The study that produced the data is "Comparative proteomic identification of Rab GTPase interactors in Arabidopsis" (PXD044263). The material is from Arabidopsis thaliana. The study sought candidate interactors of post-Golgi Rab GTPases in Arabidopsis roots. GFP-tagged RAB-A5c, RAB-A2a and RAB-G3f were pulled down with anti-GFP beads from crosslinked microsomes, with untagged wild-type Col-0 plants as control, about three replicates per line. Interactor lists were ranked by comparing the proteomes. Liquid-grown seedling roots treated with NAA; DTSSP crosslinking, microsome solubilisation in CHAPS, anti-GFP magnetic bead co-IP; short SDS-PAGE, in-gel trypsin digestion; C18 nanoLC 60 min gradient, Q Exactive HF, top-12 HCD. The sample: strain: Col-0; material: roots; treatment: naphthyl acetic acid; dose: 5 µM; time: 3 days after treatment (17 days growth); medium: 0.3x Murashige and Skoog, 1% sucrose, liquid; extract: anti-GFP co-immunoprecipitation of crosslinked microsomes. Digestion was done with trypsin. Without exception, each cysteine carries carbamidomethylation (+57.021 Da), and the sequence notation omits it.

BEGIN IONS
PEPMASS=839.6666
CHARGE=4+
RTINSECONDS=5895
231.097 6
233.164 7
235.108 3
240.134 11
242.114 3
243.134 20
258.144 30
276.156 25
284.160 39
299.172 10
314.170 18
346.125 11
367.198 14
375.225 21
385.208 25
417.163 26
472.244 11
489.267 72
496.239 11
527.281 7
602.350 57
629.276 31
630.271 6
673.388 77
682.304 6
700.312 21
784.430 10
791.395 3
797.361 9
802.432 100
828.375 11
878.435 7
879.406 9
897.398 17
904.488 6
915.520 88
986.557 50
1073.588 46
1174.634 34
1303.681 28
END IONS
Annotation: y2 +EK 276.156, y3 +V 375.225, y4 +N 489.267, y5 +L 602.350, y6 +A 673.388, y7 +E 802.432, y8 +L 915.520, y9 +A 986.557, y10 +S 1073.588, y11 +T 1174.634, y12 +E 1303.681, b3 +(ac)-AVA 284.160, b4 +T 385.208, b6 +ED 629.276, b7 +A 700.312, b8 +Q 828.375, y2-H2O 258.144, y4-NH3 472.244, y7-H2O 784.430, b4-H2O 367.198, b5-H2O 496.239, b7-H2O 682.304, b9-H2O 897.398, int TE 231.097, int YA 235.108, int IE 243.134, int ALN 299.172, int ALE 314.170, int TED 346.125, int ATED 417.163
Assignment: (ac)-AVATEDAQSYAEKEGLSFIETSALEALNVEK
Estimated confidence: 0.90
Modified residues: acetylation on the N-terminus
Theoretical neutral mass: 3354.6355 Da
Precursor mass error: +0.5 ppm
Explained intensity: 93%
Bonds covered: 16 of 30
Measured neutral mass: 3354.637 Da